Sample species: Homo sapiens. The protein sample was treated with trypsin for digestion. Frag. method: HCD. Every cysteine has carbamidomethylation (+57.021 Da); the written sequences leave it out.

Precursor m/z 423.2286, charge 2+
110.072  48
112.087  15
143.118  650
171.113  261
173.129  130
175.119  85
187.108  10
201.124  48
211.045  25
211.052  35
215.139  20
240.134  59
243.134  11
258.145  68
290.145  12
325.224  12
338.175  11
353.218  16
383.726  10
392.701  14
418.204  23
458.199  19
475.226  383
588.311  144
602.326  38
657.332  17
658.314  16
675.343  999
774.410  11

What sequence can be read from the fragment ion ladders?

For the precursor at m/z 423.2286 in charge state 2+, the neutral mass is 844.443 Da.

The y ions, taken from the C-terminus, build up from water plus a proton (19.018):
y1 175.119: +156.101 = R
y2 290.145: +115.026 = D
y3 418.204: +128.059 = Q
y4 475.226: +57.022 = G
y5 588.311: +113.085 = L/I
y6 675.343: +87.032 = S
y7 774.410: +99.067 = V
Between the last y ion and the whole peptide (MH+): 71.04 = A

b-ion series, N-terminus onward, starting at 1.007 (a proton):
b2 171.113: +170.106 = maybe A + V, or G + L/I; order not shown
b3 258.145: +87.032 = S

The assignment is AVSLGQDR, and calculation gives its mass as 844.440 Da. These steps cannot tell L from I.

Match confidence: near certain
What each peak is:
112.087 → immonium R-NH3
143.118 → a2
171.113 → b2
173.129 → int SL-CO
175.119 → y1
187.108 → int VS
201.124 → int SL
240.134 → b3-H2O
258.145 → b3
290.145 → y2
338.175 → y6++
353.218 → b4-H2O
418.204 → y3
458.199 → y4-NH3
475.226 → y4
588.311 → y5
657.332 → y6-H2O
658.314 → y6-NH3
675.343 → y6
774.410 → y7